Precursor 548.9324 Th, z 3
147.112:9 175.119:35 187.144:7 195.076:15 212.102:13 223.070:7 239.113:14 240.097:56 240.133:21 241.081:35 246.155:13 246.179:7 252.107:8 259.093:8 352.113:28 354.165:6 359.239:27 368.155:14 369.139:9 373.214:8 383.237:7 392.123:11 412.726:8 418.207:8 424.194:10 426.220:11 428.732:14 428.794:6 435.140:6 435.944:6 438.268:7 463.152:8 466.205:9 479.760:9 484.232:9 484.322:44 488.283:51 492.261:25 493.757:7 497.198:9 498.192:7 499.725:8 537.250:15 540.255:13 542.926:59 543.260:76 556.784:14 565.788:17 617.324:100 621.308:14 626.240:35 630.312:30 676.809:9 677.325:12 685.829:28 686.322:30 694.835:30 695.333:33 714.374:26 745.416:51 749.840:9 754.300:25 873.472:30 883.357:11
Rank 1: QQEEEQQKEELAR (firm)
Modifications: none
Error: +0.2 ppm
Intensity explained: 69%
Cleavages seen: 10 of 12
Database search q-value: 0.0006
Protein: TPX2, microtubule-associated protein homolog (Xenopus laevis) (Predicted), isoform CRA_a (Tpx2, A6KHR8)
Protein's organism: Rattus norvegicus
Order taken from the database: E5-Q6
Assigned peaks:
175.119  y1
246.155  y2
359.239  y3
488.283  y4
617.324  y5
745.416  y6
373.214  y6^2+
873.472  y7
565.788  y9^2+
630.312  y10^2+
694.835  y11^2+
428.732  y7-NH3^2+
492.261  y8-H2O^2+
556.784  y9-H2O^2+
621.308  y10-H2O^2+
685.829  y11-H2O^2+
686.322  y11-NH3^2+
239.113  b2-H2O
240.097  b2-NH3
368.155  b3-H2O
369.139  b3-NH3
497.198  b4-H2O
626.240  b5-H2O
754.300  b6-H2O
542.926  p-H2O^3+
543.260  p-NH3^3+
241.081  internal-EE-H2O
259.093  internal-EE
695.333  y11^2+ M+1

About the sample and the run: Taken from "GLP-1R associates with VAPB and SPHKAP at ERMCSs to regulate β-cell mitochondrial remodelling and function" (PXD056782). Taxon: Rattus norvegicus. The sample: material: beta cell line (insulinoma cells); extract: anti-FLAG co-immunoprecipitate, on-bead tryptic digest. Proteins were digested with trypsin. Fragmentation: HCD; instrument: Q Exactive.